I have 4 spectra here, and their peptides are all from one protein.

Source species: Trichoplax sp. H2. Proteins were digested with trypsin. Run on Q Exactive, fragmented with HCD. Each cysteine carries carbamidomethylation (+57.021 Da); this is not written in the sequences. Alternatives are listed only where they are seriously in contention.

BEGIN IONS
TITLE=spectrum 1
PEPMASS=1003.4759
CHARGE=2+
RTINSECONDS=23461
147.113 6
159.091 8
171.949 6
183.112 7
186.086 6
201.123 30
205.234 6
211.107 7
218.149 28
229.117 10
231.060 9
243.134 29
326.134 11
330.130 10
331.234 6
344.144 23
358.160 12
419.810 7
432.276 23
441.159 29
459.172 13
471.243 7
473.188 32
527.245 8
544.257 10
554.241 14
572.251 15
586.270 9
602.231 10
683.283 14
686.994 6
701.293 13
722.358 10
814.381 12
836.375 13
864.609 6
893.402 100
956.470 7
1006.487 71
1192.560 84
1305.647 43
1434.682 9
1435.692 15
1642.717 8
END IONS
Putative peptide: EVDDLELWLGDCETIAK - 99%
Fragment ions:
* 893.402 = y8
* 1192.560 = y10
* 1006.487 = y9
* 1305.647 = y11
* 473.188 = int(DDLE)
* 201.123 = a2
* 243.134 = int(LE)
* 441.159 = b4-H2O
* 218.149 = y2
* 344.144 = b3
* 432.276 = y4
* 572.251 = b5
* 1435.692 = y12 M+1
* 554.241 = b5-H2O
* 683.283 = b6-H2O
* 459.172 = b4
* 836.375 = y7
* 701.293 = b6
* 814.381 = b7
* 358.160 = int(DLE)
* 326.134 = b3-H2O
* 544.257 = a5
* 229.117 = b2
* 330.130 = int(VDD)
* 231.060 = int(DD)
* 1434.682 = y12
* 159.091 = imm W
* 471.243 = int(DLEL)
* 211.107 = b2-H2O
* 331.234 = y3
* 147.113 = y1

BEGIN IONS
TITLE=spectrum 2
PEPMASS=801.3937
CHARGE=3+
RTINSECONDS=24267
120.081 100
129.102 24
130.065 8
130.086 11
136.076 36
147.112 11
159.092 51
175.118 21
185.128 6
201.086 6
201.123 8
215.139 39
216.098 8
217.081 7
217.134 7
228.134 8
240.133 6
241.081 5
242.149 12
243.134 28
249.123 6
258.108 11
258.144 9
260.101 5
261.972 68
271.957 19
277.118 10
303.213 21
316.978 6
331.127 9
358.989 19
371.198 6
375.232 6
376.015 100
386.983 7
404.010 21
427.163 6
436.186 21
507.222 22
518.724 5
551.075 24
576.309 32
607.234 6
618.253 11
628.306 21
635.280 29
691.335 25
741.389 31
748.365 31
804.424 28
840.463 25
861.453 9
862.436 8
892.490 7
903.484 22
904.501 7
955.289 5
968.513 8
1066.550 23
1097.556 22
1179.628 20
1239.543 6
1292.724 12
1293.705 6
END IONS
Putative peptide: QRVDEIVQEWEELLQACEK - 99%
Fragment ions:
* 159.092 = imm W
* 741.389 = b6
* 748.365 = y6
* 635.280 = y5
* 840.463 = b7
* 129.102 = y1-H2O
* 507.222 = y4
* 1097.556 = b9
* 436.186 = y3
* 628.306 = b5
* 618.253 = y5-NH3
* 130.086 = y1-NH3
* 147.112 = y1
* 861.453 = y7
* 258.144 = y2-H2O
* 968.513 = b8
* 371.198 = b6(2+)

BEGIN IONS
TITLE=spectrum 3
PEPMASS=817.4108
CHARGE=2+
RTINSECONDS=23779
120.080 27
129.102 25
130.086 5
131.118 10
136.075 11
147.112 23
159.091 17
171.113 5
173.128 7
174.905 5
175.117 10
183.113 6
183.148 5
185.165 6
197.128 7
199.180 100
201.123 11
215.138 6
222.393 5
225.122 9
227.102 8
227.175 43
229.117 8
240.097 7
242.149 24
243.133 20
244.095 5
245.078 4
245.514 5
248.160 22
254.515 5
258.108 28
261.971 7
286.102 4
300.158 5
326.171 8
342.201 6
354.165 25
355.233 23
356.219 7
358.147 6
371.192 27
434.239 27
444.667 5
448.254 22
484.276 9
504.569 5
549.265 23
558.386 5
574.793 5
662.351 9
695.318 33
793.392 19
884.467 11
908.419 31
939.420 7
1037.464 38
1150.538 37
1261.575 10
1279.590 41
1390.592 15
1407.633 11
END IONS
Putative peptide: ILQELEDMIDWTK - 99%
Fragment ions:
* 199.180 = a2
* 227.175 = b2
* 1279.590 = y10
* 1037.464 = y8
* 1150.538 = y9
* 695.318 = y11-H2O(2+)
* 908.419 = y7
* 258.108 = int(QE)
* 434.239 = y3
* 371.192 = int(LQE)
* 129.102 = y1-H2O
* 242.149 = int(LQ)
* 549.265 = y4
* 147.112 = y1
* 355.233 = b3
* 248.160 = y2
* 243.133 = int(EL)
* 793.392 = y6
* 159.091 = imm W
* 201.123 = int(ID-CO)
* 1407.633 = y11
* 1261.575 = y10-H2O
* 225.122 = int(EL-H2O)
* 662.351 = y5
* 484.276 = b4
* 229.117 = int(ID)
* 240.097 = int(QE-H2O)
* 215.138 = int(EL-CO)
* 130.086 = y1-NH3
* 245.078 = int(ED)

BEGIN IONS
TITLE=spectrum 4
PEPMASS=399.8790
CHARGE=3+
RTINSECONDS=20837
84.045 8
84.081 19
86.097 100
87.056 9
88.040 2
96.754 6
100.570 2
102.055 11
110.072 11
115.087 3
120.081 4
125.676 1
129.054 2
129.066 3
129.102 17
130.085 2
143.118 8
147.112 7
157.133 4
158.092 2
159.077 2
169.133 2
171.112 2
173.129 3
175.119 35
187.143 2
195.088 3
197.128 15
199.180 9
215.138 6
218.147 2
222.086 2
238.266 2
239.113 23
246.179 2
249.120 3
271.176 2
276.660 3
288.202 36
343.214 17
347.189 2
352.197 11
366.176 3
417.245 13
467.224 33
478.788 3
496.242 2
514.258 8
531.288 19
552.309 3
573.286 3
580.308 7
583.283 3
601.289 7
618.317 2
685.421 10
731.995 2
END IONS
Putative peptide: THLDLSNEIR - 99%
Fragment ions:
* 86.097 = imm L/I
* 288.202 = y2
* 175.119 = y1
* 467.224 = b4
* 239.113 = b2
* 531.288 = y4
* 417.245 = y3
* 102.055 = imm E
* 110.072 = imm H
* 352.197 = b3
* 87.056 = imm N
* 84.045 = imm E-H2O
* 514.258 = y4-NH3
* 601.289 = y5-NH3
* 580.308 = b5
* 366.176 = int(HLD)
* 552.309 = a5
* 618.317 = y5
* 158.092 = y1-NH3
* 88.040 = imm D
* 271.176 = y2-NH3

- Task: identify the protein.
  Spectrin beta chain (TRIADDRAFT_32414, B3SAT8, Trichoplax adhaerens).